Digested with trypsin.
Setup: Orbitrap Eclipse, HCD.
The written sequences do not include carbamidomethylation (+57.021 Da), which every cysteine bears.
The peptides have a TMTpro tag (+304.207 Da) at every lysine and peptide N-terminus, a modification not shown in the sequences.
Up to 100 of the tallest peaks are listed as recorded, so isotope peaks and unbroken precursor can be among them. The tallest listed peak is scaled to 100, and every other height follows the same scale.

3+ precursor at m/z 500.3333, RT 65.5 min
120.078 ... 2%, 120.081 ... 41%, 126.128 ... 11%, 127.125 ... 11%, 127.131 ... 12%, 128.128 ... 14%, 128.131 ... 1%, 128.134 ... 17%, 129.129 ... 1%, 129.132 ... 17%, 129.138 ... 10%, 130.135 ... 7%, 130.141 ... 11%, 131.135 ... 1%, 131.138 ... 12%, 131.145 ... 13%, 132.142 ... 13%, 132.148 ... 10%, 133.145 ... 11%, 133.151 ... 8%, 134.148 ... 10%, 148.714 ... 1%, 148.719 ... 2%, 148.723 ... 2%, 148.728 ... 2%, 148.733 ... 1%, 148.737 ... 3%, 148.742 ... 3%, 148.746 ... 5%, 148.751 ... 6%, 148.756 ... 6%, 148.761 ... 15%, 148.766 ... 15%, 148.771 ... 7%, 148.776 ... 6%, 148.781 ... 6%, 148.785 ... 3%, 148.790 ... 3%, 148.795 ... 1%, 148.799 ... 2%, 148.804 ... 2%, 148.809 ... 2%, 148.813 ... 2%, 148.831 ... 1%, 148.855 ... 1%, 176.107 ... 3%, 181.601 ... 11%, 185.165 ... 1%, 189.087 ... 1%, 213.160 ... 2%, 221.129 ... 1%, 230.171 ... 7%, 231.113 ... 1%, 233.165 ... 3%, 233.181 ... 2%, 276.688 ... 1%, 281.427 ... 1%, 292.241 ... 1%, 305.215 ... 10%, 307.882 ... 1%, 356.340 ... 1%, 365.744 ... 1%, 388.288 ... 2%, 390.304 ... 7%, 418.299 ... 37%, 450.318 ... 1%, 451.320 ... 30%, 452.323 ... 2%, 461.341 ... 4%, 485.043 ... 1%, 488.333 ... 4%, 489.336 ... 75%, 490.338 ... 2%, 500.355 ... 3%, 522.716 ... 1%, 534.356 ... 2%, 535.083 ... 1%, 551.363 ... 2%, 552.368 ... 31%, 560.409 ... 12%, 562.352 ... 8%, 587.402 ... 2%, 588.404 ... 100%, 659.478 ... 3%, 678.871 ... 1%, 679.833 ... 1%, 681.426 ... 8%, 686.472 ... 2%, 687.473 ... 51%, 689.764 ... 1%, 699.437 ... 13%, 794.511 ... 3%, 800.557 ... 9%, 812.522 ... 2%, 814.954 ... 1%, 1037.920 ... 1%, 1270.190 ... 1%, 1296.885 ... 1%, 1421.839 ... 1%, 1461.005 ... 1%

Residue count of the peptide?
It has 8 residues.

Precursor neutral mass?
Neutral mass: 1497.978 Da; formula: (m/z − 1.00728) × 3.

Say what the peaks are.
immonium F at 120.081; reporter ion at 126.128; reporter ion at 127.125; reporter ion at 127.131; reporter ion at 128.128; reporter ion at 128.131; reporter ion at 128.134; reporter ion at 129.129; reporter ion at 129.132; reporter ion at 129.138; reporter ion at 130.135; reporter ion at 130.141; reporter ion at 131.135; reporter ion at 131.138; reporter ion at 131.145; reporter ion at 132.142; reporter ion at 132.148; reporter ion at 133.145; reporter ion at 133.151; reporter ion at 134.148; VL-CO internal at 185.165; VL internal at 213.160; y2^2 at 276.688; whole tag at 305.215; a1 at 390.304; b1 at 418.299; y1 at 451.320; y1+i at 452.323; a2 at 461.341; b2 at 489.336; b2+i at 490.338; y2-H2O at 534.356; y2 at 552.368; a3 at 560.409; b3 at 588.404; a4 at 659.478; y3-H2O at 681.426; b4 at 687.473; y3 at 699.437; y4-H2O at 794.511; b5 at 800.557; y4 at 812.522

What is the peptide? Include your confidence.
- LAVVLFTK (prob. 0.99)

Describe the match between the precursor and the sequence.
The computed m/z is 500.3333; the error is therefore +0.1 ppm.